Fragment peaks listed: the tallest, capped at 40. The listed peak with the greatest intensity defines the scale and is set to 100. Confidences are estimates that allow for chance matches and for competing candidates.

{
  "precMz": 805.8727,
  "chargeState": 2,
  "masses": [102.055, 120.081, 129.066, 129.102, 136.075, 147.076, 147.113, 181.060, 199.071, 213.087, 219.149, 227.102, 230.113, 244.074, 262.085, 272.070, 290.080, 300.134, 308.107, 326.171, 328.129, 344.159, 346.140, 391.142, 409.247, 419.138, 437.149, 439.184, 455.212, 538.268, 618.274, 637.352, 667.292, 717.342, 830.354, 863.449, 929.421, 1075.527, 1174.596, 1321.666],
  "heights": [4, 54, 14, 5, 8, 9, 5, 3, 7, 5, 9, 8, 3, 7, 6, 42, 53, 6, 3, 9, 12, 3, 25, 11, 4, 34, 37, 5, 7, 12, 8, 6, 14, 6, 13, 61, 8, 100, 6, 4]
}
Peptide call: EC[Carbamidomethyl]FVPDPEVEYVK
How sure: confident, 99%
Alternative assignments: none found
Chemical formula: C73H107N15O24S | Monoisotopic mass: 1609.7334 Da | Bonds covered: 7 of 12 | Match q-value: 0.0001
Annotated peaks: a1 = 102.06, F immonium = 120.08, y1-H2O = 129.10, Y immonium = 136.08, y1 = 147.11, internal-PD = 213.09, internal-PE = 227.10, a2 = 262.09, b2-H2O = 272.07, b2 = 290.08, internal-C[Carbamidomethyl]F = 308.11, internal-PEV = 326.17, y3 = 409.25, b3-H2O = 419.14, b3 = 437.15, internal-PDPE = 439.18, internal-PEVE = 455.21, y9++ = 538.27, internal-PEVEY = 618.27, y5 = 637.35, internal-PDPEVE = 667.29, internal-PEVEYV = 717.34, y7 = 863.45, y9 = 1075.53, y10 = 1174.60, y11 = 1321.67

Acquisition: In terms of species, the sample is from Danio rerio. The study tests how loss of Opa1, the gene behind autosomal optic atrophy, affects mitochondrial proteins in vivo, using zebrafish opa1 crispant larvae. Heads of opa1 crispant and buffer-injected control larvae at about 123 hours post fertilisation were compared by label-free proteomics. Sample conditions: material: larval heads. Protease for the digest: trypsin. Mass spectrometer used: Q Exactive. Multiply charged fragments may be listed at their singly charged m/z, since the data were charge-deconvoluted.